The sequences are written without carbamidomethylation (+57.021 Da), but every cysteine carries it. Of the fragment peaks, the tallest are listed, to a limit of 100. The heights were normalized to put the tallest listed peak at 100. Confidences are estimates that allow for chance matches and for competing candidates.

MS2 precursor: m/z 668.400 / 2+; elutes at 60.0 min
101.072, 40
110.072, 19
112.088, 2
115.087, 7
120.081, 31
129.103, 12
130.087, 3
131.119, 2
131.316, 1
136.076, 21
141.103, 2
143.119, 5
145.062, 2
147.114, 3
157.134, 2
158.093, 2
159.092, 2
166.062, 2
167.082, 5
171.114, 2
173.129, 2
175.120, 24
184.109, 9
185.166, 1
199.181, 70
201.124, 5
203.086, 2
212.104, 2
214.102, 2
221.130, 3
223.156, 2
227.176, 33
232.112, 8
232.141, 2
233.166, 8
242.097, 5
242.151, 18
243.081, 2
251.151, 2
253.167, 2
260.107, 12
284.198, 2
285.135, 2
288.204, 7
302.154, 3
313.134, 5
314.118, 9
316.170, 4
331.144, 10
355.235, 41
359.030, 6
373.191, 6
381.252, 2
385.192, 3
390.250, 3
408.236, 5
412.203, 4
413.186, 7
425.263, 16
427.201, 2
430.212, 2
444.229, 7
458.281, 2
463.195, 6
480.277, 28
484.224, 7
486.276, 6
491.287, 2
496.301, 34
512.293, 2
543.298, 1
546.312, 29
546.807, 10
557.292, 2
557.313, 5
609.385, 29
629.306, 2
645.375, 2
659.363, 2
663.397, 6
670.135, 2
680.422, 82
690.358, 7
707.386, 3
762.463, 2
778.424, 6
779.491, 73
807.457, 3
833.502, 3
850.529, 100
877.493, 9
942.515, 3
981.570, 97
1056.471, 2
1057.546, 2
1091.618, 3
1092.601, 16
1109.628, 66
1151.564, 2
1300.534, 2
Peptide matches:
* LIQMAVALAHIR, 90%
Modified residues: none | Molecular formula: C60H106N18O14S | Matched intensity: 75% | Bond coverage: 10 of 11 | From protein: 2',5'-phosphodiesterase 12 (PDE12, Q6L8Q7) | Position in protein: 468-479 | Neutral mass: 1334.785 Da | Stretches of unproven order: none
Annotation: y8 (850.529) | y9 (981.570) | y6 (680.422) | y7 (779.491) | a2 (199.181) | y10 (1109.628) | b3 (355.235) | imm(Q) (101.072) | y4 (496.301) | b2 (227.176) | y5 (609.385) | y1 (175.120) | imm(H) (110.072) | internal IQ (242.151) | y3 (425.263) | y10-17 (1092.601) | internal QM (260.107) | internal QMA (331.144) | y10-17^2+ (546.807) | internal QM-28 (232.112) | internal IQMA (444.229) | y2 (288.204) | b4 (486.276) | internal IQM (373.191) | y6-17 (663.397) | b5 (557.313) | internal AV-28 (143.119) | y3-17 (408.236) | internal MAV (302.154) | y7^2+ (390.250) | y8-17 (833.502) | imm(R-17) (112.088) | internal QMAV (430.212) | internal AV (171.114) | internal VAL (284.198) | y1-17 (158.093) | internal HI (251.151) | y9^2+ (491.287) | a4 (458.281) | internal HI-28 (223.156) | y7-17 (762.463) | internal MA (203.086)

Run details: Material from Homo sapiens was analysed. Sample conditions: strain: HEK293; material: cells; fraction: 14. Protein cleavage by trypsin. Fragmented using HCD.